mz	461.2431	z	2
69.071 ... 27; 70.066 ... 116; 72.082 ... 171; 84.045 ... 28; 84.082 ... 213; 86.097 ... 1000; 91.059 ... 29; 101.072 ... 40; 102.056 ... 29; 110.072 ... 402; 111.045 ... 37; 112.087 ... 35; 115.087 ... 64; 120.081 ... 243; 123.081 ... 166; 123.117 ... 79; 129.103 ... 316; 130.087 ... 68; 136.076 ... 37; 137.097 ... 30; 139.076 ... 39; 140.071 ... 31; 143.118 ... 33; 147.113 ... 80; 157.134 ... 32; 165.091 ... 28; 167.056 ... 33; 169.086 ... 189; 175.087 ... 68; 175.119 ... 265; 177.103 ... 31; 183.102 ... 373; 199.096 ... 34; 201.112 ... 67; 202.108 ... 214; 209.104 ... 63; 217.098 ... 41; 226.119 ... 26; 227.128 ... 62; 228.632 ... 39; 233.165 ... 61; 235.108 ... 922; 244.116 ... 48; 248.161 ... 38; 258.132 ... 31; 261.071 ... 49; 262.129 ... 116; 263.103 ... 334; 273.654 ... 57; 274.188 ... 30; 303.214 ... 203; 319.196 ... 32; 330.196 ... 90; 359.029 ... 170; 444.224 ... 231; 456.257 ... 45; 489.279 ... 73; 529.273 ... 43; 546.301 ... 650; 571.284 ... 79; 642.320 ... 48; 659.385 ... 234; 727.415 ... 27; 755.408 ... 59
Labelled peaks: y_1 +R = 175.119; y_2 +K = 303.214; y_4 +GE = 489.279; y_5 +G = 546.301; y_5++ = 273.654; y_6 +I = 659.385; y_6++ = 330.196; b_2 +DF = 263.103; y_5-NH3 = 529.273; a_2 = 235.108; immonium E-H2O = 84.045; immonium K-NH3 = 84.082; immonium L/I = 86.097; immonium E = 102.056; immonium R-NH3 = 112.087; immonium F = 120.081
Proposed peptides:
#1 DFIGGEKR | 99%
Mods: none | Chemical formula: C40H64N12O13 | Mass error: +0.1 ppm | Share of listed intensity explained: 52% | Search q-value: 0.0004 | Taxon: Nitrospira moscoviensis | Residues the ladder does not order: D1-F2, G5-E6

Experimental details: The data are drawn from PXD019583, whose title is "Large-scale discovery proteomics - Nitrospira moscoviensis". The sample originates from Nitrospira moscoviensis. Sample details: strain: M-1; genome: NZ_CP011801.1; material: cells; medium: NOB mineral salts medium with nitrite; setting: membrane bioreactor, steady state; extract: membrane protein fraction (DDM solubilised). Digested with trypsin. MS used: Q Exactive.